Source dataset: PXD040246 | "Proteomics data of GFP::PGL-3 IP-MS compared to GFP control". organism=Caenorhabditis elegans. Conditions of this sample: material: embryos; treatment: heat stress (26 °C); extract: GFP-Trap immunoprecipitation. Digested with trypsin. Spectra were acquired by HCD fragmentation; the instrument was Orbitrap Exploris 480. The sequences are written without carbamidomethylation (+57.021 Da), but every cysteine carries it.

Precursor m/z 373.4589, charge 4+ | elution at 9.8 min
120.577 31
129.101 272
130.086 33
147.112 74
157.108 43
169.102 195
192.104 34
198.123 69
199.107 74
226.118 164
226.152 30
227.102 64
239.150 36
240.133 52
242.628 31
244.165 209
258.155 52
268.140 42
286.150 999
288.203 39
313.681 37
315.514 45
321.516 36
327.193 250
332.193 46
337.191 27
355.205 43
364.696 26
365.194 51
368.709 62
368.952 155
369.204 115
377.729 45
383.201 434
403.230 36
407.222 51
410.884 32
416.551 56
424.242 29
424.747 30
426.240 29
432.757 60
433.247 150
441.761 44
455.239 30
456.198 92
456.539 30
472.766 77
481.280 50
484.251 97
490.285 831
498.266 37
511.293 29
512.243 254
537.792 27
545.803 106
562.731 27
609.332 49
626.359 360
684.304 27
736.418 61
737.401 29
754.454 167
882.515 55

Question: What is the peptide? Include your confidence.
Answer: REPEPQKPREPK - almost certain, 99%

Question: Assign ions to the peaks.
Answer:
  129.101 y1-H2O
  130.086 y1-NH3
  147.112 y1
  192.104 b3(2+)
  198.123 internal PQ-CO
  199.107 internal EP-CO
  226.118 internal PQ
  226.152 y2-H2O
  227.102 internal EP
  244.165 y2
  258.155 a2
  268.140 b2-H2O
  286.150 b2
  313.681 y5(2+)
  327.193 y8(3+)
  355.205 a3
  365.194 b3-H2O
  368.952 precursor-H2O(4+)
  369.204 precursor-H2O(4+) 13C
  377.729 y6(2+)
  383.201 b3
  416.551 b10(3+)
  432.757 y7-H2O(2+)
  433.247 y7-NH3(2+)
  441.761 y7(2+)
  481.280 y8-H2O(2+)
  484.251 a4
  490.285 y8(2+)
  511.293 y4-H2O
  512.243 b4
  545.803 y9-H2O(2+)
  609.332 y5-NH3
  626.359 y5
  754.454 y6
  882.515 y7

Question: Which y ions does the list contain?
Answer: y1, y2, y5, y6, y7 and y8.